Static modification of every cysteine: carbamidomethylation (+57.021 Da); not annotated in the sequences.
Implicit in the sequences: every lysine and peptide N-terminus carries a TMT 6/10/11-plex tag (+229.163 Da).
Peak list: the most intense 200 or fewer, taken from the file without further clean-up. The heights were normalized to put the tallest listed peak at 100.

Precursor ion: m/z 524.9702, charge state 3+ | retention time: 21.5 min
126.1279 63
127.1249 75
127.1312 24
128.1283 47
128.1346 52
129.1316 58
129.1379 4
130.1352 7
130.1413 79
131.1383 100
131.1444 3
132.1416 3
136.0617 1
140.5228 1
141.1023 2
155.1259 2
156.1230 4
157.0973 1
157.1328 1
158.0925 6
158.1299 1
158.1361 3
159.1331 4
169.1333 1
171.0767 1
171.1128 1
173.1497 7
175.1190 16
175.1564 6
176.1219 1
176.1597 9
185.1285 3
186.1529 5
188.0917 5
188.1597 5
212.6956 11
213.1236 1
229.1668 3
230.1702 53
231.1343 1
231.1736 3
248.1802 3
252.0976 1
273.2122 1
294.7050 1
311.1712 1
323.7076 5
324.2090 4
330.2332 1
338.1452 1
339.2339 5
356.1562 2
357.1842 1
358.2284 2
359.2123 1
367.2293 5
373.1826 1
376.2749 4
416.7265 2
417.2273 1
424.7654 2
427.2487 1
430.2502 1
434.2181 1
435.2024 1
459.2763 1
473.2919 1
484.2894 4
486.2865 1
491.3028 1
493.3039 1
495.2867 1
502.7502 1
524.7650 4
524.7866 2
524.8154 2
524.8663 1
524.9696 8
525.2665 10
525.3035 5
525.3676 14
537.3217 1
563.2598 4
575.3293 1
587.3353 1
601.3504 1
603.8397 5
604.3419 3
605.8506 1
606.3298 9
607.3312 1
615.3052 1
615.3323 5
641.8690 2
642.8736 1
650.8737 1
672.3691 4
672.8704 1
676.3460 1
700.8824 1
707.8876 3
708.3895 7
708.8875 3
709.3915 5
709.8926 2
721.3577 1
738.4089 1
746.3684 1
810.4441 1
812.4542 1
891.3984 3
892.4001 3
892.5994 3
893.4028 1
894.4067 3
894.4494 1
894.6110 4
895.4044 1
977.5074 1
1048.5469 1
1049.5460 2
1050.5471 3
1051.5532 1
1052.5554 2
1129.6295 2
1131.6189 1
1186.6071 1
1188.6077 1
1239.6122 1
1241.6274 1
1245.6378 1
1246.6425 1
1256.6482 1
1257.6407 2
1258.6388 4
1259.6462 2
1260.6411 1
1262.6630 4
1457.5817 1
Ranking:
* HGAKDKDD: good
Molecular formula: C59[13C]12H116N15[15N]3O21
Calculated mass: 1571.8876 Da
Intensity explained: 69%
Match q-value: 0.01
Neutral mass: 1571.889 Da
Assigned peaks:
y3	606.33
y4	721.36
y6²⁺	575.33
y7²⁺	603.84
b1	367.23
b3	495.29
b5²⁺	484.29
a1	339.23
parent³⁺	524.97
tag ion	230.17
tag reporter	126.13
tag reporter	127.12
tag reporter	127.13
tag reporter	128.13
tag reporter	128.13
tag reporter	129.13
tag reporter	129.14
tag reporter	130.14
tag reporter	130.14
tag reporter	131.14
tag reporter	131.14
tag reporter isotope	132.14
tag ion isotope	231.17
parent³⁺ isotope	525.30
y7²⁺ isotope	604.34
y3 isotope	607.33

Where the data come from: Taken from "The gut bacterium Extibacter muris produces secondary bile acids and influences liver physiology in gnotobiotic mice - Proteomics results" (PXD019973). Sample organism: Mus musculus. Digestion protease: trypsin. MS instrument: Q Exactive HF.